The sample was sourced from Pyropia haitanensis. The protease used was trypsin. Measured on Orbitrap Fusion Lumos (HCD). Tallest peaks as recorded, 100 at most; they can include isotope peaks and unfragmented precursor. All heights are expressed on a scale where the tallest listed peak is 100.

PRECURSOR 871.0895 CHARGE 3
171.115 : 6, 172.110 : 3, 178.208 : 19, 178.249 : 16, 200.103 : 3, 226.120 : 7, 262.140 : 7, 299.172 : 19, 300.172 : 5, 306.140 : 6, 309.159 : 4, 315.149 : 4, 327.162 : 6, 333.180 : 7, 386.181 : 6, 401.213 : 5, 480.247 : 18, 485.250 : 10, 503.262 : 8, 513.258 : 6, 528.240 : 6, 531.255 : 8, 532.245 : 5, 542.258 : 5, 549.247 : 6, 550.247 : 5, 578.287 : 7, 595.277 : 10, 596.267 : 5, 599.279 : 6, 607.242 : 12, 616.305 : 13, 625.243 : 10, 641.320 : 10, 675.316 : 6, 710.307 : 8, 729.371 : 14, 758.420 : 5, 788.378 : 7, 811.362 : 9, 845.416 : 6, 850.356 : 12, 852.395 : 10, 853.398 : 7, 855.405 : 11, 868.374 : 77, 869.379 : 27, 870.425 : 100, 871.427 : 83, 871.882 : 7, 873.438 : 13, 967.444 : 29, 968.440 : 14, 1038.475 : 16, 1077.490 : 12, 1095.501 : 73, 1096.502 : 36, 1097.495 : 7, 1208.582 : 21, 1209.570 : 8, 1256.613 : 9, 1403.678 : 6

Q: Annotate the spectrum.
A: b2 = 171.115, internal-AQ-CO = 172.110, internal-AQ = 200.103, internal-GAP = 226.120, y2 = 262.140, b3 = 299.172, b3 isotope = 300.172, internal-QW = 315.149, y3 = 333.180, y4 = 480.247, b4 = 485.250, y5 = 595.277, y6 = 710.307, y7 = 811.362, y8-H2O = 850.356, b8-H2O = 855.405, y8 = 868.374, y8 isotope = 869.379, b8 = 873.438, y9 = 967.444, y9 isotope = 968.440, y10 = 1038.475, y11-H2O = 1077.490, y11 = 1095.501, y11 isotope = 1096.502, y12 = 1208.582, b13 = 1256.613, b14 = 1403.678

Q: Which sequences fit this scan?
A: VAQWM(+15.99)LGAPGATGFIGAVGTDDFADK (fairly high)

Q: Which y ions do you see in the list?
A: y2, y3, y4, y5, y6, y7, y8, y9, y10, y11 and y12.

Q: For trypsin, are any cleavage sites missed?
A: No site was missed.